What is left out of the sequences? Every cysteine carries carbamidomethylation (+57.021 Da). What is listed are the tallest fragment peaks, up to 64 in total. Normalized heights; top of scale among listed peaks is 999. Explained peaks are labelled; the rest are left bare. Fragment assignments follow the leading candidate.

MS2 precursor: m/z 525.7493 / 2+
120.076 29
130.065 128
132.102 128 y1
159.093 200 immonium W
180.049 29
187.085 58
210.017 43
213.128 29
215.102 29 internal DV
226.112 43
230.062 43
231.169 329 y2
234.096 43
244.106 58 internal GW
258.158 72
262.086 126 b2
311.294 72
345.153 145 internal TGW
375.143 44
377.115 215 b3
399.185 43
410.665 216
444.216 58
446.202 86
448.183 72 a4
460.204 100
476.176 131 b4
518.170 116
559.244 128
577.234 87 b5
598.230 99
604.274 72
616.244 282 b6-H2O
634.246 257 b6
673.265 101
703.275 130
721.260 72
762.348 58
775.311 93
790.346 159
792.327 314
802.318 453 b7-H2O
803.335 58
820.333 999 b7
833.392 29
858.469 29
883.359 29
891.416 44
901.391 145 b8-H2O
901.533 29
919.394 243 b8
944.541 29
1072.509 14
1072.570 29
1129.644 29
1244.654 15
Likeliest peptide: TCDVTGWVL
Match probability: 0.99
Other contenders: none close
PTMs: only the fixed ones
Theoretical neutral mass: 1049.4852 Da
Precursor error: -1.1 ppm
Intensity explained: 58%
Bond coverage: 7 of 8
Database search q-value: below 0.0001
Order taken from the database: T1-C2

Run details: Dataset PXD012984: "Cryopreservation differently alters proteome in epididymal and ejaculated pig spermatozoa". Organism: Sus scrofa domesticus. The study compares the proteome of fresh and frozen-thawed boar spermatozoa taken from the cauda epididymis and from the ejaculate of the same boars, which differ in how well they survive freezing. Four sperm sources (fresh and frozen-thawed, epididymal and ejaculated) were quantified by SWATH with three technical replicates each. Recorded for this sample: material: spermatozoa. Proteolysis: trypsin. Instrument of acquisition: TripleTOF 5600.